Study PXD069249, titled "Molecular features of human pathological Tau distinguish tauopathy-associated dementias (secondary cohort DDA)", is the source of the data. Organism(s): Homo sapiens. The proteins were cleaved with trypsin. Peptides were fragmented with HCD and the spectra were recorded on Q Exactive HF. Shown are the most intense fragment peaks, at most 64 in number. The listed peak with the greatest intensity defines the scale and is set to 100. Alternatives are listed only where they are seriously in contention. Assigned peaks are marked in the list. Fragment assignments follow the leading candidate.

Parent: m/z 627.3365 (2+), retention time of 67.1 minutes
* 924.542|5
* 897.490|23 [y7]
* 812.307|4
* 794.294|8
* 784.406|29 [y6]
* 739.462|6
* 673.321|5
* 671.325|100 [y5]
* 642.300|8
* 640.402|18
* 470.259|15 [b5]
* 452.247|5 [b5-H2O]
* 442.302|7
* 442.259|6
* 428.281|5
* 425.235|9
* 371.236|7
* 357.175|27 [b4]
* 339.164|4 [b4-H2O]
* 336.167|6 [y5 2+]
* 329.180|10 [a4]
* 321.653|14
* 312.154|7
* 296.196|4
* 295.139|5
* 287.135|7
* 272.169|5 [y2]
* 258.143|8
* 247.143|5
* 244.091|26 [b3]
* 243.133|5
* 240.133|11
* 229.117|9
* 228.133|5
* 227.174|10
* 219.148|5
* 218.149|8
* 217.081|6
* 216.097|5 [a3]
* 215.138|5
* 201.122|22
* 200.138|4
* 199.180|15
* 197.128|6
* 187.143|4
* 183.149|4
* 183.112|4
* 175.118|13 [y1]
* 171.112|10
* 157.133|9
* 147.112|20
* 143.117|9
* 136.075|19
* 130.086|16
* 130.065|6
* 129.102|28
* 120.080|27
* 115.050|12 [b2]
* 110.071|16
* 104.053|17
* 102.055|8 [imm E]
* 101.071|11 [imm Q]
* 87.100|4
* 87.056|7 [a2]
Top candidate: GGEILIPC[+71.0371]QPR
ID confidence: 0.99
Competing matches: none in contention
Elemental formula: C54H92N16O16S; Calculated monoisotopic mass: 1252.6598 Da; Error: -1.1 ppm; Matched intensity: 41%; Bonds covered: 7 of 10; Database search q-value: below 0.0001; Protein match: Contactin-2 (CNTN2, Q02246); Position in protein: 433-443; Neutral mass: 1252.658 Da
Further peaks fit a co-eluting peptide: DLTGQVPTPVVK, 2+, precursor 627.36. Ions: 147.112 is y1, 229.117 is b2, 442.302 is y4, 640.402 is y6, 739.462 is y7, 924.542 is y9